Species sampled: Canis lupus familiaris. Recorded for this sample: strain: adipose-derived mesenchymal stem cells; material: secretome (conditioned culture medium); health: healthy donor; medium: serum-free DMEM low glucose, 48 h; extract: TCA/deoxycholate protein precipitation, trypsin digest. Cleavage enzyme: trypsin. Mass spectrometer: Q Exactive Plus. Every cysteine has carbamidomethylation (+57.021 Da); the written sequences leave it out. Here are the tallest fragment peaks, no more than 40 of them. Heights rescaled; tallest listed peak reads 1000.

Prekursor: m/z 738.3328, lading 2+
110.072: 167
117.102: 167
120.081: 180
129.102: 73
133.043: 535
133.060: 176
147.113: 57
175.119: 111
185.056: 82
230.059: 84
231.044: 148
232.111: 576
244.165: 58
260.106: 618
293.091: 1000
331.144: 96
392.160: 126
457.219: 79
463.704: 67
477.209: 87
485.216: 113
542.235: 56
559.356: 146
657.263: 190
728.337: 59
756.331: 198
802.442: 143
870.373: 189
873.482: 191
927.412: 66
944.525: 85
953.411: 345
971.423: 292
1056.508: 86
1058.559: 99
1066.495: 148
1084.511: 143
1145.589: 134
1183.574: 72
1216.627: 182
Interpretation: FEAHGDVNTIVCN
Posterior probability: 0.99
Mods: only the fixed ones
Chemical formula: C62H94N18O22S
Monoisotopic mass: 1474.6511 Da
Error: -0.0 ppm
Bonds covered: 9 of 12
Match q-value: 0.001
Peptide ends: one end was not made by the enzyme
What each peak is:
133.060 → y1
293.091 → y2
392.160 → y3
485.216 → b4
542.235 → b5
657.263 → b6
756.331 → b7
870.373 → b8
971.423 → b9
1084.511 → b10
1183.574 → b11
953.411 → b9-H2O
477.209 → b9-H2O²⁺
1066.495 → b10-H2O
457.219 → a4
728.337 → a7
1056.508 → a10
232.111 → int VC-CO
260.106 → int VC
110.072 → imm(H)
120.081 → imm(F)
133.043 → imm(C(cam))